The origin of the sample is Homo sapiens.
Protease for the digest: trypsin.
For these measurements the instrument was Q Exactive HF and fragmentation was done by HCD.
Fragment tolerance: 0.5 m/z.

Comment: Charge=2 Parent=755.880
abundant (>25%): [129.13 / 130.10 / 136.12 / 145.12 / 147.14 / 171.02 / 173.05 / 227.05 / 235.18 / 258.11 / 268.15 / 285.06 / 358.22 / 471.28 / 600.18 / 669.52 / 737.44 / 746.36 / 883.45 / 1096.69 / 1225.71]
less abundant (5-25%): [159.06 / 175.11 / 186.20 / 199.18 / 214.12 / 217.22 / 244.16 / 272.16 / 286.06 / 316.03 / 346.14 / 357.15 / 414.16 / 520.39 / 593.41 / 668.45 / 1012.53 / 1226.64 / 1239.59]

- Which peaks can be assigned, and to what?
  129.13 -> y1-H2O, 145.12 -> a2, 147.14 -> y1, 173.05 -> b2, 244.16 -> a3, 258.11 -> y2-H2O, 272.16 -> b3, 358.22 -> a4, 471.28 -> a5, 520.39 -> y4, 746.36 -> y6, 883.45 -> y7, 1012.53 -> y8, 1239.59 -> y10

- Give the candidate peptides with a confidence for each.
  1. TAVNLEHPEMLEK | 99%

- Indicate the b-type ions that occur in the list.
  b2 and b3.

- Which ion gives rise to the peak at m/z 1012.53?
  The ion at m/z 1012.53 is y8, corresponding to the last 8 residues (EHPEMLEK), charge 1+.

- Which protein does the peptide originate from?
  Glutathione S-transferase kappa 1 (GSTK1, Q9Y2Q3), residues 104 to 116.